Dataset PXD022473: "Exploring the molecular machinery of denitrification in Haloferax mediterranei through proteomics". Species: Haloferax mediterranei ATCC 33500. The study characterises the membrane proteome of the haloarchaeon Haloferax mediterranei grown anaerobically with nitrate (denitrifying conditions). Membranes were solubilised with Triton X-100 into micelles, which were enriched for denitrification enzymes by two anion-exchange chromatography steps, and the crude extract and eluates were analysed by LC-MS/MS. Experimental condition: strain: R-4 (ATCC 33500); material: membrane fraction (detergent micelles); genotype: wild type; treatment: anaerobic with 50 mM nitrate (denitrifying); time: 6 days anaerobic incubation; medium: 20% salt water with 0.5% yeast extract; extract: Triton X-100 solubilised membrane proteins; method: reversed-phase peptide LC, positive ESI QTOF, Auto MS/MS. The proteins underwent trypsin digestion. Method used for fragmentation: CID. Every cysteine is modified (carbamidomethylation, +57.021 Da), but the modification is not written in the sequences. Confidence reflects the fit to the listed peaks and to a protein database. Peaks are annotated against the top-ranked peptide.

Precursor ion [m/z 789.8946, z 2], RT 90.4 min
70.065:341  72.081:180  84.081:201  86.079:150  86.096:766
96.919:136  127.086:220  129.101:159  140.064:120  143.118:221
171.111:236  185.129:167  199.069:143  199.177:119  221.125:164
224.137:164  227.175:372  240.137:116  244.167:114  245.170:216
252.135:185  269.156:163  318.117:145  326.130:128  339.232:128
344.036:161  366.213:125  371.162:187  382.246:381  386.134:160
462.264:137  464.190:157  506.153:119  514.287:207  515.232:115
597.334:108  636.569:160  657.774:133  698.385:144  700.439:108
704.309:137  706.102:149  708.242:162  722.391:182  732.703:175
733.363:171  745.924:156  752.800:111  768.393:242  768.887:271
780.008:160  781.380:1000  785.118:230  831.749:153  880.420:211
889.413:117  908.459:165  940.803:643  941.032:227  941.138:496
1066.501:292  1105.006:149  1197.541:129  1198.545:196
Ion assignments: 70.07: imm. P | 84.08: imm. K-NH3 | 86.10: imm. L/I | 129.10: y1-H2O | 244.17: y2 | 252.14: b2-NH3 | 269.16: b2 | 382.25: b3 | 733.36: y6-H2O | 781.38: p-NH3^2+ | 880.42: y7 | 1066.50: y8 | 1197.54: y9
Best candidate: K[Carbamyl]PIMWESFCLPK
Confidence in the match: long shot
Measured neutral mass: 1577.775 Da